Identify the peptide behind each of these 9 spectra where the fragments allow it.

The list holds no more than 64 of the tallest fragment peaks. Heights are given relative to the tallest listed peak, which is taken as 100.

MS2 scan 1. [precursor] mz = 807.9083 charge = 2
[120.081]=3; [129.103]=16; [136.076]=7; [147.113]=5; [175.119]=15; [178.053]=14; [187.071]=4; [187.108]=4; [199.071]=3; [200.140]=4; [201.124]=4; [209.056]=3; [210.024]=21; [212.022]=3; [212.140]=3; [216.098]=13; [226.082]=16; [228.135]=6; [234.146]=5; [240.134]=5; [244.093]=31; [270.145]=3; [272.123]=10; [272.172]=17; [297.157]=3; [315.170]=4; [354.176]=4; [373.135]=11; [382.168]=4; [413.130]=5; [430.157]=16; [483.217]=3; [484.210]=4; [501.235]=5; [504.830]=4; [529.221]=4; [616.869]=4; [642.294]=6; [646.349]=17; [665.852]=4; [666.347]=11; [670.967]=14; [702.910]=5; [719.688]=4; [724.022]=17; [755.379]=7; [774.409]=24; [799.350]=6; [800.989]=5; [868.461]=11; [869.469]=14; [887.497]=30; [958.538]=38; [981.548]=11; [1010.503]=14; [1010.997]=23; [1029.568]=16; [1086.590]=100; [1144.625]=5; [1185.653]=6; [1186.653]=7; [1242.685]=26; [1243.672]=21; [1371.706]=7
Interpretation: NEQDVAALLE[Carbamidomethyl]AGATR
Confidence: leaning
Also possible: n/a
Neutral mass: 1613.802 Da
Peak labels:
y1 175.119
a2 216.098
b2-18 226.082
b2 244.093
int. EQD 373.135
y7 774.409
y8 887.497
y9 958.538
y10 1029.568
y12 1243.672
y13 1371.706

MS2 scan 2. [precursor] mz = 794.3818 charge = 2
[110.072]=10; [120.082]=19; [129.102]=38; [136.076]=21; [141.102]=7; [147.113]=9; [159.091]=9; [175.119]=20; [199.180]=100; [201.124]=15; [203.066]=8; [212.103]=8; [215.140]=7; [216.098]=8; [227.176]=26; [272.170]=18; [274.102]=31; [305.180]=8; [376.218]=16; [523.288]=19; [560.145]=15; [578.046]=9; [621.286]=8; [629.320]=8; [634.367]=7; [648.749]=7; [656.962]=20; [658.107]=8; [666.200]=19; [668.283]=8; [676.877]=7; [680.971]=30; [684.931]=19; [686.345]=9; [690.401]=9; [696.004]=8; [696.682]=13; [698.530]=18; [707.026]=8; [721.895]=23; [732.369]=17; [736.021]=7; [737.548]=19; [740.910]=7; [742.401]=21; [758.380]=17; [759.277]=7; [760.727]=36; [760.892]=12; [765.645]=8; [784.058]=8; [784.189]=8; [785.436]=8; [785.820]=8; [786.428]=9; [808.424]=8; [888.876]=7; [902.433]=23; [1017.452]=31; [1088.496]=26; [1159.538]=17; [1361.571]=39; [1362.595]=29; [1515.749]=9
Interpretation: no reliable match
Neutral mass: 1586.749 Da

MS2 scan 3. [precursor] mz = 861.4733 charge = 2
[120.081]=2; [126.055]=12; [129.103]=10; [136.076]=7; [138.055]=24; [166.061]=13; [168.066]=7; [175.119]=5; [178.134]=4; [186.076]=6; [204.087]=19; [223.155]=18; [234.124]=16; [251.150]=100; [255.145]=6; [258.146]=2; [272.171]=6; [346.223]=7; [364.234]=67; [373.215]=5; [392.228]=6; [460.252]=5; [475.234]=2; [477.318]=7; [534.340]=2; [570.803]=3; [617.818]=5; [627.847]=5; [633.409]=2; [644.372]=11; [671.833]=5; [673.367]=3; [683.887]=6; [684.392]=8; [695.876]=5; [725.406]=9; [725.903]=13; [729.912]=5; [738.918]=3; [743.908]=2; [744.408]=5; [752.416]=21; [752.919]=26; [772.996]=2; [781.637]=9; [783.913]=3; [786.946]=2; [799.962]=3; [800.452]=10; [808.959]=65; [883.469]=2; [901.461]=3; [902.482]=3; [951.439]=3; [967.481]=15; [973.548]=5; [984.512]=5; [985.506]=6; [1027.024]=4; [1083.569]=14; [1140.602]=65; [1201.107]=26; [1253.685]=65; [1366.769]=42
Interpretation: no reliable match
Neutral mass: 1720.932 Da

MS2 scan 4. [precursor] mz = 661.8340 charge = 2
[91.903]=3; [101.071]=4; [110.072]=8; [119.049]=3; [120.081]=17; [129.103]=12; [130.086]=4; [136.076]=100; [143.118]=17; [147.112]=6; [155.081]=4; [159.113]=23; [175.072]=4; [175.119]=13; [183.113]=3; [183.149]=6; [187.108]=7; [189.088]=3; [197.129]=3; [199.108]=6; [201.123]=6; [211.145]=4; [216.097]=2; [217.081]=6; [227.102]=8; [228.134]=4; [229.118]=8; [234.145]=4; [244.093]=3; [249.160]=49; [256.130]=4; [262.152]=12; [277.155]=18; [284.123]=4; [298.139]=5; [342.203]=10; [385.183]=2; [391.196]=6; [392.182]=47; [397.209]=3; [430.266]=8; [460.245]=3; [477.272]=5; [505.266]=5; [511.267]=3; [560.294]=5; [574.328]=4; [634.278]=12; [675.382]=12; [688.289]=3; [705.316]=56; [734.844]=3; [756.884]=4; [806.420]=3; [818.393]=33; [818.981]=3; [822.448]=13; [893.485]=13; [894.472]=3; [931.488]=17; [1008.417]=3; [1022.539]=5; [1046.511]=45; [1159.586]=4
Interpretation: no reliable match
Neutral mass: 1321.653 Da

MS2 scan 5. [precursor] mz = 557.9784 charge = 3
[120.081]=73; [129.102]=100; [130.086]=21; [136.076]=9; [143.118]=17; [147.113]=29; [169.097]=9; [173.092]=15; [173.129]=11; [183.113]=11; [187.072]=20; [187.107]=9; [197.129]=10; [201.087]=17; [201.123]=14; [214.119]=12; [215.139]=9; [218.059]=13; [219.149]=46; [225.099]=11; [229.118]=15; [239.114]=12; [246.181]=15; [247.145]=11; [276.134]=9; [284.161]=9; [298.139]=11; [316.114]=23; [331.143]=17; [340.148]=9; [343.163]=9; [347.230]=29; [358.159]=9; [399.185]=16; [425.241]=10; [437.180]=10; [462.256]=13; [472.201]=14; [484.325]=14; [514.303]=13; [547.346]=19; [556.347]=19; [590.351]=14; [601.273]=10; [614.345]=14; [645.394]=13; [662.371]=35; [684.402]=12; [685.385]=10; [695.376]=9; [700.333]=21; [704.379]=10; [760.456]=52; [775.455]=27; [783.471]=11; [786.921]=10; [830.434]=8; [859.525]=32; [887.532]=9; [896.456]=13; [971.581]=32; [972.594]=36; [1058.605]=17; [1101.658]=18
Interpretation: [Carbamidomethyl]-VGEEVEIVGIKDTVK
Confidence: leaning
Also possible: n/a
Neutral mass: 1670.913 Da
Peak labels:
a1 129.102
y1-17 130.086
y1 147.113
b2 214.119
y2 246.181
int. GEE 316.114
int. EEV-18 340.148
b3 343.163
y3 347.230
int. EEV 358.159
y4 462.256
b4 472.201
y5 590.351
y7 760.456
y8 859.525
y10 1101.658

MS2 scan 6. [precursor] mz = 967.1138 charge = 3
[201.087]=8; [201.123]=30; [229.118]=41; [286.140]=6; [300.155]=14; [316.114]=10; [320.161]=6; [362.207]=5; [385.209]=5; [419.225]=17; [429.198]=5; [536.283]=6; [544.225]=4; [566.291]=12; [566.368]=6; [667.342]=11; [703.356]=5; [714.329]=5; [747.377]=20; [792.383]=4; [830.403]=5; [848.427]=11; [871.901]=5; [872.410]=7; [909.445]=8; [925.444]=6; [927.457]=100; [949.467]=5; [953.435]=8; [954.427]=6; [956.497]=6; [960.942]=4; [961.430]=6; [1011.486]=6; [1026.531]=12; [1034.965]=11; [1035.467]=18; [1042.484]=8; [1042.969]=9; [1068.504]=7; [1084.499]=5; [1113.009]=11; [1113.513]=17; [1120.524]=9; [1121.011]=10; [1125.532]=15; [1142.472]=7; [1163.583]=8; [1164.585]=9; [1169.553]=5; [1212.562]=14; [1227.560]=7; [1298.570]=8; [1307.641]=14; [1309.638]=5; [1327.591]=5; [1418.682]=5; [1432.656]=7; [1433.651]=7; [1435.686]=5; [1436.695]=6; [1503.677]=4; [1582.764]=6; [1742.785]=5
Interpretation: no reliable match
Neutral mass: 2898.320 Da

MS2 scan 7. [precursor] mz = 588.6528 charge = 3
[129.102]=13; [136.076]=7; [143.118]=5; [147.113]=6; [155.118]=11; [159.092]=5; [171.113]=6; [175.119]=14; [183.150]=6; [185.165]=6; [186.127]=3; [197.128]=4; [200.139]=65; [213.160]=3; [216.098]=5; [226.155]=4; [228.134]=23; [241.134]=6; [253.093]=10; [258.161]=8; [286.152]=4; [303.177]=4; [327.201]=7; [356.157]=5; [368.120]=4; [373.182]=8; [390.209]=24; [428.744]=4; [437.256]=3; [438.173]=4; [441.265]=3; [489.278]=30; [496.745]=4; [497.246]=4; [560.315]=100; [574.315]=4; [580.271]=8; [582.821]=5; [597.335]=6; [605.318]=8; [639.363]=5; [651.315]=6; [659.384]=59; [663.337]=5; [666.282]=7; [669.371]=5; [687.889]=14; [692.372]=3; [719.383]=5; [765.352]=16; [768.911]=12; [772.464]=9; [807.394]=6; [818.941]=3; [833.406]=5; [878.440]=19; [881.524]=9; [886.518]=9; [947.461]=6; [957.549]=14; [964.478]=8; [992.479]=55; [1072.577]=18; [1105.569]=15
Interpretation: [Carbamidomethyl]-AVVLDHDANIVAVSQR
Confidence: leaning
Also possible: n/a
Neutral mass: 1762.937 Da
Peak labels:
int. VA-28 143.118
int. VA 171.113
y1 175.119
int. VL-28 185.165
a2 200.139
int. VL 213.160
int. SQ 216.098
b2 228.134
int. DH 253.093
y2-17 286.152
y2 303.177
b3 327.201
int. DHD 368.120
y3-17 373.182
y3 390.209
int. HDAN 438.173
y4 489.278
b9^2 496.745
b9^2 13C 497.246
y5 560.315
y11^2 605.318
y6 659.384
b6 692.372
y13^2 719.383
y14^2 768.911
y7 772.464
b7 807.394
b8 878.440
y8 886.518
y9 957.549
b9 992.479
y10 1072.577
b10 1105.569

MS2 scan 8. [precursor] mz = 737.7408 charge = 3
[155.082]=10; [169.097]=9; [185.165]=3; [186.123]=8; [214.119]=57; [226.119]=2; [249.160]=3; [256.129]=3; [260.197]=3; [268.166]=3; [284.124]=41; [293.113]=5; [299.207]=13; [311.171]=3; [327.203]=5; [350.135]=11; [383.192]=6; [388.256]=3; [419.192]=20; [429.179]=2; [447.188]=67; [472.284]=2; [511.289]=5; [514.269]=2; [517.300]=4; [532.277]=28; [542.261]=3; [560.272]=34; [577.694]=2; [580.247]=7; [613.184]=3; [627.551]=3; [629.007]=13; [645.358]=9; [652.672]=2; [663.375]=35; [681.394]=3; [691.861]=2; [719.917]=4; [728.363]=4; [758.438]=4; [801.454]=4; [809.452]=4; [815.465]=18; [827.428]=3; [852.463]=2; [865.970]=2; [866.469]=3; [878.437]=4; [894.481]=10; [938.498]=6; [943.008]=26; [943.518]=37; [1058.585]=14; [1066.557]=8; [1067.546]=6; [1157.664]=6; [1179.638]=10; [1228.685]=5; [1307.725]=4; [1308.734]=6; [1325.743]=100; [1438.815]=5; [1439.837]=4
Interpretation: GGVIPT[Dehydrated]EYIGAIDKGLQEQLK
Confidence: tentative
Also possible: GGVIPTE[Dehydrated]YIGAIDKGLQEQLK - doubtful
Too few site-determining ions to place the modification firmly.
Neutral mass: 2210.201 Da
Peak labels, assuming the first:
a3 186.123
b3 214.119
y2 260.197
a4 299.207
b4 327.203
y3 388.256
y8^2 472.284
y4 517.300
y5 645.358
y6 758.438
y7 815.465
y16^2 894.481
y17^2 943.008
y17^2 13C 943.518
y9 1058.585

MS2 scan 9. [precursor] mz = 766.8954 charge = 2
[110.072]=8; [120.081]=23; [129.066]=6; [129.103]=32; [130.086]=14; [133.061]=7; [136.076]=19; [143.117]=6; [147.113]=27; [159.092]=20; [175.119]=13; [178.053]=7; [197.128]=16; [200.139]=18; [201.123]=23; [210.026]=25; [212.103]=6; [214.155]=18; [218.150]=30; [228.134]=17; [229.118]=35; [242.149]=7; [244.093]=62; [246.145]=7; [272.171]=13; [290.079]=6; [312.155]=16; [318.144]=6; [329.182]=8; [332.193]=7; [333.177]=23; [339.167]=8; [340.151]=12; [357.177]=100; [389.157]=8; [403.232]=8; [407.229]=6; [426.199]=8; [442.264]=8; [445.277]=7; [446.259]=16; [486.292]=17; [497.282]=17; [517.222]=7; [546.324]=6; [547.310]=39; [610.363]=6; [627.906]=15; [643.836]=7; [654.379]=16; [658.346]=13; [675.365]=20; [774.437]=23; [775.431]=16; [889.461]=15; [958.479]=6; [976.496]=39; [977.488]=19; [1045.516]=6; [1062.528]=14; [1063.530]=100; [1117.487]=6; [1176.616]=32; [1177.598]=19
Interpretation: IDQLSSDVQTLN[Deamidated]AK
Confidence: fairly confident
Also possible: n/a
Calculated monoisotopic mass: 1531.7730 Da
Bonds covered: 12 of 13
Neutral mass: 1531.776 Da
Peak labels:
y1-18 129.103
y1-17 130.086
y1 147.113
y2-18 200.139
a2 201.123
int. QL-28 214.155
y2 218.150
int. VQ 228.134
b2 229.118
int. QL 242.149
int. DQ 244.093
a3 329.182
y3 333.177
b3-18 339.167
b3-17 340.151
b3 357.177
int. VQTL 442.264
y4 446.259
y5 547.310
y12-18^2 643.836
y6-17 658.346
y6 675.365
y7 774.437
y8 889.461
y9-18 958.479
y9 976.496
y10-18 1045.516
y10 1063.530
y11 1176.616

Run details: Protein cleavage by trypsin. MS2 spectra: HCD, acquired on Q Exactive HF.